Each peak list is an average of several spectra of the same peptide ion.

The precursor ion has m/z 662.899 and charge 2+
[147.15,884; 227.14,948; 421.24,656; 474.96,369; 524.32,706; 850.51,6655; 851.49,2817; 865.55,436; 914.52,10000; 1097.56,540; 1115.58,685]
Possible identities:
1) LPSIPPILSM(+15.99)LK (prob. 60%)
2) anything else (prob. 40%)
Matched peaks:
147.15 y1
914.52 y8
1097.56 y10-NH3

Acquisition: Biological source: Zea mays. Fragmentation was carried out by HCD. Fragment m/z values are accurate only to about 0.5.